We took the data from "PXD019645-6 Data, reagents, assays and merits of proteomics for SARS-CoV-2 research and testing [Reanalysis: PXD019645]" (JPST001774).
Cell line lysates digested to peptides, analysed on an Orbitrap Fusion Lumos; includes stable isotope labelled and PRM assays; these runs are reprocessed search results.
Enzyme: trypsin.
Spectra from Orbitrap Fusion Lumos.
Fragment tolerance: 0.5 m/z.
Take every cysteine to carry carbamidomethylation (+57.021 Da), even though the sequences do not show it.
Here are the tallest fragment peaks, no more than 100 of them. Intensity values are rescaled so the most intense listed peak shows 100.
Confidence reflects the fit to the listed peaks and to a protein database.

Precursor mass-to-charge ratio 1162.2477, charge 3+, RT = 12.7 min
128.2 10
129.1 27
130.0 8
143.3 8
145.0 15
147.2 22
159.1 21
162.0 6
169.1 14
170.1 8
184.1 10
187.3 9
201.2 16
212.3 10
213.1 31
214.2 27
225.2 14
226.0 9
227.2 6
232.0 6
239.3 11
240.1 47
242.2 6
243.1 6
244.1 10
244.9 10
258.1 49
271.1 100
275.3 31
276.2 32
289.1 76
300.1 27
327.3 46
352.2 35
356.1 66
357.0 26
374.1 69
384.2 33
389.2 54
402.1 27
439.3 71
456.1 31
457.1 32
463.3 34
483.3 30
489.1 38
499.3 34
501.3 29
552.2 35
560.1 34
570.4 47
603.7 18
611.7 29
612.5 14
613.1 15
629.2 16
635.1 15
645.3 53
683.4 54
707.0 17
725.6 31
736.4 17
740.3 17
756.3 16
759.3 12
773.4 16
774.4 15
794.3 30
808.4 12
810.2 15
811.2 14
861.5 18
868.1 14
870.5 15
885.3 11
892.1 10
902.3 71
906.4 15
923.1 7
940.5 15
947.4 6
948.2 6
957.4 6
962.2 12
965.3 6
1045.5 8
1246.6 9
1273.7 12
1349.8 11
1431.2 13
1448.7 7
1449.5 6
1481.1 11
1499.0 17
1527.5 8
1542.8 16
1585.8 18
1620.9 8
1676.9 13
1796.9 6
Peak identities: 147.2 = y1, 276.2 = y2, 389.2 = y3, 645.3 = y5, 773.4 = y6, 902.3 = y7, 808.4 = y20^3+, 1499.0 = y26^2+, 145.0 = b2, 232.0 = b3, 289.1 = b4, 402.1 = b5, 489.1 = b6, 129.1 = y1-H2O, 258.1 = y2-H2O, 885.3 = y7-NH3, 271.1 = b4-H2O, 384.2 = b5-H2O, 570.4 = b7-H2O, 683.4 = b8-H2O, 1045.5 = b12-H2O
Proposed sequence: SGSGISVISSTSVDQRLPEEPVLEDEQQQLEK - fairly confident
Elemental formula: C146H242N40O58
Monoisotopic mass: 3483.7217 Da
Precursor mass error: -0.1 ppm
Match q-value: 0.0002
Neutral mass: 3483.721 Da
Residues whose order the peaks leave open: S1-G2, V7-S12, V13-D25